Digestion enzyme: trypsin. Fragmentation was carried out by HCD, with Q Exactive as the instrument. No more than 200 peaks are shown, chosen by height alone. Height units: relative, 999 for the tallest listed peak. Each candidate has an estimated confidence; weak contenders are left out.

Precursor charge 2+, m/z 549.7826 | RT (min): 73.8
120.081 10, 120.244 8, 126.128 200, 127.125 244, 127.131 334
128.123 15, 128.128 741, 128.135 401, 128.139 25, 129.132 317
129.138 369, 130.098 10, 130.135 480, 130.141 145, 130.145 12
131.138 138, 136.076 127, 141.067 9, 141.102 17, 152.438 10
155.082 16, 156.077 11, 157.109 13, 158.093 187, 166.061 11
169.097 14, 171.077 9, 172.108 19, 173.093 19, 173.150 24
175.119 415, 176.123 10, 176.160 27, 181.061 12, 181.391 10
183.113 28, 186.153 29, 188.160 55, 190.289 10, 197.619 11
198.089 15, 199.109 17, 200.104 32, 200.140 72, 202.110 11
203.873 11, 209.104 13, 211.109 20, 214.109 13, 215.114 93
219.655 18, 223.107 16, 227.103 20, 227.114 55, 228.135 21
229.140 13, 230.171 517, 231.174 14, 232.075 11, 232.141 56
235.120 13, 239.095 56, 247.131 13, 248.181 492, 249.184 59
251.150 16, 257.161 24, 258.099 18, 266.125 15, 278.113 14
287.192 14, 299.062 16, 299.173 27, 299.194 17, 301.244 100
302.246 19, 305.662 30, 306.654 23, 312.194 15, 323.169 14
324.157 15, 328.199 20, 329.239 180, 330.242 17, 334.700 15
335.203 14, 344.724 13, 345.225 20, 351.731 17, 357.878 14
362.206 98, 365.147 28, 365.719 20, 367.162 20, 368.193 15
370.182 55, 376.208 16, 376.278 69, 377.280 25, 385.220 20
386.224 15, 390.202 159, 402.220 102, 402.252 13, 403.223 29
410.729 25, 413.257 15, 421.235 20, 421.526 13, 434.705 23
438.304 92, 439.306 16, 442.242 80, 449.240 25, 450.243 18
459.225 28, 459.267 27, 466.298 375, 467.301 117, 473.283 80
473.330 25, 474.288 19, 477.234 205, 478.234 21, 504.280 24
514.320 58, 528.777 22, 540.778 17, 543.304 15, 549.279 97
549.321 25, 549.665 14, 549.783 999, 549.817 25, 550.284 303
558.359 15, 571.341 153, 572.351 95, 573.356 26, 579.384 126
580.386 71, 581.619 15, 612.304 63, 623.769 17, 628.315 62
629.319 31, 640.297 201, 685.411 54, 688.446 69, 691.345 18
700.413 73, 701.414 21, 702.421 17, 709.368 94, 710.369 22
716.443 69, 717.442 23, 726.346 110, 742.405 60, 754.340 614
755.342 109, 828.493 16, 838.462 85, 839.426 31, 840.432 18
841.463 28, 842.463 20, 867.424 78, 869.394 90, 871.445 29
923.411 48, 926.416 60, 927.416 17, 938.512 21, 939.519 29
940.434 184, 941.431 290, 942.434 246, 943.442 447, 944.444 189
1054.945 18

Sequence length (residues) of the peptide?
Residue count: 7.

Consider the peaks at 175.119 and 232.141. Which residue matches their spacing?
Between the peaks lies a gap of 57.022, matching glycine (G), for which the residue mass is 57.021.

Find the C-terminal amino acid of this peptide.
Residue: arginine (R).

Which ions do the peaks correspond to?
y1+ = 175.119 | y2+ = 232.141 | y3+ = 345.225 | y4+ = 459.267 | y6+ = 709.368 | b1+ = 390.202 | b2+ = 477.234 | b3+ = 640.297 | b4+ = 754.340 | b5+ = 867.424 | y1-H2O+ = 157.109 | y1-NH3+ = 158.093 | y2-NH3+ = 215.114 | y3-NH3+ = 328.199 | y4-NH3+ = 442.242 | b2-H2O+ = 459.225 | a1+ = 362.206 | a2+ = 449.240 | a3+ = 612.304 | a4+ = 726.346 | a5+ = 839.426 | precursor-H2O++ = 540.778 | precursor++ = 549.783 | int(SYN) = 365.147 | Y immonium = 136.076 | tag ion = 230.171 | reporter = 126.128 | reporter = 127.125 | reporter = 127.131 | reporter = 128.123 | reporter = 128.128 | reporter = 128.135 | reporter = 128.139 | reporter = 129.132 | reporter = 129.138 | reporter = 130.135 | reporter = 130.141 | reporter = 130.145 | reporter = 131.138 | y1+ M+1 = 176.123 | tag ion M+1 = 231.174 | b2+ M+1 = 478.234 | precursor++ M+1 = 550.284 | y6+ M+1 = 710.369 | b4+ M+1 = 755.342 | a5+ M+1 = 840.432

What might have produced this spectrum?
[TMT6plex]-C[Carbamidomethyl]SYNIGR
Confidence in the match: very strong
Competing matches: none close

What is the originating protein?
Fibrillin-1 (FBN1, P35555), residues 1721 to 1727.

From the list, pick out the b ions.
b1, b2, b3, b4 and b5.

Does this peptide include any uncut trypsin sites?
Missed cleavages: none.